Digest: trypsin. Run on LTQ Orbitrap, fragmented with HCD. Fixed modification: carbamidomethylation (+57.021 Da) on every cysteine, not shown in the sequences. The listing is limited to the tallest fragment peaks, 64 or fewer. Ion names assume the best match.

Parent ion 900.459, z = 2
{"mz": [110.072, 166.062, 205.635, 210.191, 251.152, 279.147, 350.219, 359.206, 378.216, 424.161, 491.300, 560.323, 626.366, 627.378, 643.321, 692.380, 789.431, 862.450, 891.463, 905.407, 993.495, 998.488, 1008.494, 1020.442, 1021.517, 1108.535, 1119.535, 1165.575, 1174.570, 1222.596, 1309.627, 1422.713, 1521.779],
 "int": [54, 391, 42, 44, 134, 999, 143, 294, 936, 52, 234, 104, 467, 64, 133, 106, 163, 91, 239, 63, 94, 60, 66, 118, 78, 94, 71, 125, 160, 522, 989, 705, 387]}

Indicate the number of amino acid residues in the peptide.
A total of 17 residues.

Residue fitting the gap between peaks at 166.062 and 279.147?
The gap is 113.085, which matches leucine or isoleucine (L/I), residue mass 113.084.

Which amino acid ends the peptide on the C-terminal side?
R = arginine.

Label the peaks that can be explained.
m/z 110.072: immonium H
m/z 166.062: b1
m/z 251.152: a2
m/z 279.147: b2
m/z 350.219: a3
m/z 359.206: y3
m/z 378.216: b3
m/z 491.300: b4
m/z 560.323: b5-H2O
m/z 626.366: y6
m/z 692.380: b7
m/z 789.431: y7
m/z 862.450: b9-H2O
m/z 891.463: precursor-H2O(2+)
m/z 993.495: b10-H2O
m/z 1021.517: y9
m/z 1165.575: y11
m/z 1174.570: b11
m/z 1222.596: y12
m/z 1309.627: y13
m/z 1422.713: y14
m/z 1521.779: y15

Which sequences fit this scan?
(fo)-HIVLSGGSTMYPGLPSR
Probability correct: 90%
Not ruled out: none

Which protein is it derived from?
Actin-related protein 2 (ACTR2, P61160), residues 300 to 316.